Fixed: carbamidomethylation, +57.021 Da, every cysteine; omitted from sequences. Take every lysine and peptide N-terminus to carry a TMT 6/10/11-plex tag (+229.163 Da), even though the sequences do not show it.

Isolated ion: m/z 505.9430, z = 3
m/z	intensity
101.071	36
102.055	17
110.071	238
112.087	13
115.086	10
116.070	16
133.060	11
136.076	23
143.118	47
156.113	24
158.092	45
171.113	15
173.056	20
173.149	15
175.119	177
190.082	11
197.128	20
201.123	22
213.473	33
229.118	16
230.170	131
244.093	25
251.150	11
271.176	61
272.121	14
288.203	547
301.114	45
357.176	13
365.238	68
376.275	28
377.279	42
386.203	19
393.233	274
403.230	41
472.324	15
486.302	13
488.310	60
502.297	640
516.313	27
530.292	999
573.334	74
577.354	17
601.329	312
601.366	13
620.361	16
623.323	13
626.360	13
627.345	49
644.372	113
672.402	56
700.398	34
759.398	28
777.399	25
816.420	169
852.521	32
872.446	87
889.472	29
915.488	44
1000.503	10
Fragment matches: y1 +R at 175.119; y2 +L at 288.203; y3 +D at 403.230; y4 +L at 516.313; y5 +Q at 644.372; y6 +D at 759.398; y7 +G at 816.420; y8 +V at 915.488; b1 +Y at 393.233; b2 +H at 530.292; b3 +A at 601.329; b4 +V at 700.398; b6 +GD at 872.446; b7 +Q at 1000.503; y1-NH3 at 158.092; y2-NH3 at 271.176; y3-NH3 at 386.203; y5-H2O at 626.360; y5-NH3 at 627.345; a1 at 365.238; a2 at 502.297; a3 at 573.334; a4 at 672.402; internal AV-CO at 143.118; internal AV at 171.113; internal GD at 173.056; internal LD-CO at 201.123; internal LD at 229.118; internal DQ at 244.093; internal VGD at 272.121; internal GDQ at 301.114; internal DQL at 357.176; imm Q at 101.071; imm H at 110.071; imm R-NH3 at 112.087; imm Y at 136.076; whole tag at 230.170
Peptide: YHAVGDQLDLR - high, 99%
PTMs: only the fixed ones; Chemical formula: C64[13C]4H107N18[15N]O20; Mass error: +1.8 ppm; Share of listed intensity explained: 91%; Bond coverage: 10 of 10; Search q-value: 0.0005; Protein's organism: Homo sapiens; Neutral mass: 1514.807 Da

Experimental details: Taxon: Homo sapiens. Sample details: material: esophageal biopsy; multiplexed: Barrett's esophagus, paired adjacent normal and non-Barrett's control biopsies. The protein sample was treated with trypsin for digestion. The instrument was Q Exactive HF-X. The software merged each recognised isotope cluster into one peak at charge 1.